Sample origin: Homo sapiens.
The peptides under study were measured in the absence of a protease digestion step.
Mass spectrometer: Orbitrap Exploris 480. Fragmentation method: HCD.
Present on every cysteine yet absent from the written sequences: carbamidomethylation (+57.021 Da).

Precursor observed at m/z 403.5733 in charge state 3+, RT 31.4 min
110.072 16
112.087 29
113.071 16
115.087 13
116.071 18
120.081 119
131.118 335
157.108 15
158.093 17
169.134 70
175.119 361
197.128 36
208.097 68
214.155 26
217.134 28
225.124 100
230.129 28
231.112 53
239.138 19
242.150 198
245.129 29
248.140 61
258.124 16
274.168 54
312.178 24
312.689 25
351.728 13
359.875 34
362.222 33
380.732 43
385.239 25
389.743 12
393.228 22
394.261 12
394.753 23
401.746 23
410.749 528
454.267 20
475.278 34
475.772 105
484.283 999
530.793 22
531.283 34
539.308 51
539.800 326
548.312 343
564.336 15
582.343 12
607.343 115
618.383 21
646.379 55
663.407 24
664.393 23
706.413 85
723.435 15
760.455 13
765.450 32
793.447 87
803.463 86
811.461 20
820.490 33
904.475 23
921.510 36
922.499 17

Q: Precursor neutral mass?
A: 1207.698 Da, found by subtracting 1.00728 from the m/z and multiplying the difference by 3.

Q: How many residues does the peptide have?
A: 10 residues long.

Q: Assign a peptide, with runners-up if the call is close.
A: LQFPVGRVHR (very high)

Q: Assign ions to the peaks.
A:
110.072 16 H immonium
112.087 29 R-NH3 immonium
113.071 16 ?
115.087 13 ?
116.071 18 ?
120.081 119 F immonium
131.118 335 ?
157.108 15 y1-H2O
158.093 17 y1-NH3
169.134 70 int. PV-CO
175.119 361 y1
197.128 36 int. PV
208.097 68 ?
214.155 26 a2
217.134 28 int. FP-CO
225.124 100 b2-NH3
230.129 28 ?
231.112 53 ?
239.138 19 ?
242.150 198 b2
245.129 29 int. FP
248.140 61 ?
258.124 16 ?
274.168 54 y7+++
312.178 24 y2
312.689 25 y5++
351.728 13 ?
359.875 34 ?
362.222 33 y6++
380.732 43 ?
385.239 25 ?
389.743 12 ?
393.228 22 ?
394.261 12 ?
394.753 23 ?
401.746 23 ?
410.749 528 y7++
454.267 20 ?
475.278 34 ?
475.772 105 y8-NH3++
484.283 999 y8++
530.793 22 ?
531.283 34 ?
539.308 51 ?
539.800 326 y9-NH3++
548.312 343 y9++
564.336 15 ?
582.343 12 ?
607.343 115 y5-NH3
618.383 21 ?
646.379 55 int. PVGRVH
663.407 24 ?
664.393 23 ?
706.413 85 y6-NH3
723.435 15 y6
760.455 13 ?
765.450 32 ?
793.447 87 ?
803.463 86 y7-NH3
811.461 20 ?
820.490 33 y7
904.475 23 ?
921.510 36 ?
922.499 17 ?